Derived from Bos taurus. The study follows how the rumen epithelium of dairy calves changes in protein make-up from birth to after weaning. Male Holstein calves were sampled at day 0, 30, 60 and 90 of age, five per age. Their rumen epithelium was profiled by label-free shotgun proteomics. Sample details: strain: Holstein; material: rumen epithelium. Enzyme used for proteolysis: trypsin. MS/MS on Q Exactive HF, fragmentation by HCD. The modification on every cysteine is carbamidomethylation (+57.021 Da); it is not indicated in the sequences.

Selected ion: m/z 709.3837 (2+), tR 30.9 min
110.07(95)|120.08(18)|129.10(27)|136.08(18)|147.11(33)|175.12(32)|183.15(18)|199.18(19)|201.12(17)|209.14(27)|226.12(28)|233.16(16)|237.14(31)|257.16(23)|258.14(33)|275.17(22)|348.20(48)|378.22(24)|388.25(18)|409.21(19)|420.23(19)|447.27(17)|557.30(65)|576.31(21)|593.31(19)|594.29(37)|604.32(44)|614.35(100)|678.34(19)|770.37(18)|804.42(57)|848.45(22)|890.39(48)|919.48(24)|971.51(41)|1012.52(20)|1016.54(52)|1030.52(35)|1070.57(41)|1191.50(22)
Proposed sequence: PLHVEIDPEIQK
Confidence: high
Modified residues: none
Formula: C64H104N16O20
Mass error: -5.9 ppm
Cleavages seen: 8 of 11
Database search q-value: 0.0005
Protein match: KRT4 protein (KRT4, A4IFP2)
Species: Bos taurus
Termini: one end was not made by the enzyme
Order not shown by the fragments: P1-L2, I6-D7, P8-E9
Ions assigned: y1 (147.11) | y2 (275.17) | y3 (388.25) | y5 (614.35) | y8 (971.51) | y9 (1070.57) | y10++ (604.32) | b3 (348.20) | b4 (447.27) | b5 (576.31) | b7 (804.42) | b9 (1030.52) | y1-H2O (129.10) | y2-H2O (257.16) | y2-NH3 (258.14) | b9-H2O (1012.52) | a2 (183.15) | HV-CO internal (209.14) | HV internal (237.14) | immonium H (110.07)